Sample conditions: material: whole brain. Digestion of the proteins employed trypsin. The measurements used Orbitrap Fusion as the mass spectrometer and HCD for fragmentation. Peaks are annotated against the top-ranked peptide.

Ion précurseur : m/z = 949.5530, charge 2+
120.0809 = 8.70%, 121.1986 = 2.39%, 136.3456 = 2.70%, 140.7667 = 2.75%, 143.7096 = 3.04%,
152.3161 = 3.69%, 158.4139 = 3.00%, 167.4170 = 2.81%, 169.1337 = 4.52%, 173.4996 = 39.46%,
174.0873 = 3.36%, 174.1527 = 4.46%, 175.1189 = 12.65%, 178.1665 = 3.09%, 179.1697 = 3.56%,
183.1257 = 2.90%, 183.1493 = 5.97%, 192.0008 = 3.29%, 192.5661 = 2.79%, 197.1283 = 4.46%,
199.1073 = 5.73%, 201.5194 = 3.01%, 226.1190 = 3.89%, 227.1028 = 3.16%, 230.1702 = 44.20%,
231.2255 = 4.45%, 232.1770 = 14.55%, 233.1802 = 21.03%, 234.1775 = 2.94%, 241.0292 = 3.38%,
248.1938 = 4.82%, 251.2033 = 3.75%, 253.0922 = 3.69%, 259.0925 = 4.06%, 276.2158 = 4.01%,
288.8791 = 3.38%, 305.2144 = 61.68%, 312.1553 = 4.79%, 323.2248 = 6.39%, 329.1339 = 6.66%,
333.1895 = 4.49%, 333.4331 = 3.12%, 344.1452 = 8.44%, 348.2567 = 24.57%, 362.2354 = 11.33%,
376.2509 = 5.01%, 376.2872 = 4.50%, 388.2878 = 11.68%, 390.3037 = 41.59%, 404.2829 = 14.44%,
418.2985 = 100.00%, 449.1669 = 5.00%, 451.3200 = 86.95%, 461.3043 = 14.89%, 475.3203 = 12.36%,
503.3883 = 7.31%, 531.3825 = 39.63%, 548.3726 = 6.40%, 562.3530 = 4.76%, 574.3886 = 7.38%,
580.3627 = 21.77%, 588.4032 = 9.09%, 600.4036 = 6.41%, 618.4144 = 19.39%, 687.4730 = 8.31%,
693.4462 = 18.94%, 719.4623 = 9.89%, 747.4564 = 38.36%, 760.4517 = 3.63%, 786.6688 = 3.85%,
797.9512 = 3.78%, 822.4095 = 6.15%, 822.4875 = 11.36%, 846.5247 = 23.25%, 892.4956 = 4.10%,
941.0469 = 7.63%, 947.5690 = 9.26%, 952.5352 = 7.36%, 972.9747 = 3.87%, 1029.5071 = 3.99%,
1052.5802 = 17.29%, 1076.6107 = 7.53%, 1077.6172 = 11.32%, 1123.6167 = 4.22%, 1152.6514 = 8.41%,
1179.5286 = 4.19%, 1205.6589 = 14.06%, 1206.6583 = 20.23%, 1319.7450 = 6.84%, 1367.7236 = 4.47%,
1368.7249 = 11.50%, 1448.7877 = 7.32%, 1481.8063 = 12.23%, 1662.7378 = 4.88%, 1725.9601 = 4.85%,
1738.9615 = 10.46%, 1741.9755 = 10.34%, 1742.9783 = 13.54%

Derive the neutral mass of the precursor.
It is 1897.091 Da, since (m/z − 1.00728) × 2 gives that value.

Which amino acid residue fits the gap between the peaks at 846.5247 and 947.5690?
The residue matching the gap of 101.0443 is threonine (T), residue mass 101.0477.

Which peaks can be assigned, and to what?
y1 = 451.32, y2 = 580.36, y3 = 693.45, y4 = 822.49, y6 = 1052.58, y9 = 1367.72, b1 = 418.30, b2 = 531.38, b3 = 618.41, b4 = 747.46, b5 = 846.52, b6 = 947.57, b7 = 1076.61, b8 = 1205.66, y2-H2O = 562.35, b3-H2O = 600.40, a1 = 390.30, a2 = 503.39, a4 = 719.46, prec-NH3++ = 941.05, internal EE = 259.09, intact tag = 305.21, b8 M+1 = 1206.66

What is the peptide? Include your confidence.
(+304.21)-LLSEVTEELEK(+304.21) (0.99)

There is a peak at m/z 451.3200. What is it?
m/z 451.3200 represents y1, namely the last residue (K), charge 1+.

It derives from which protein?
Intraflagellar transport protein 57 homolog (Ift57, D4A1V1), residues 345 to 355.

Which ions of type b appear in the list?
b1, b2, b3, b4, b5, b6, b7 and b8.

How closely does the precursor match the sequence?
From the calculated m/z, 949.5525, an error of +0.5 ppm follows.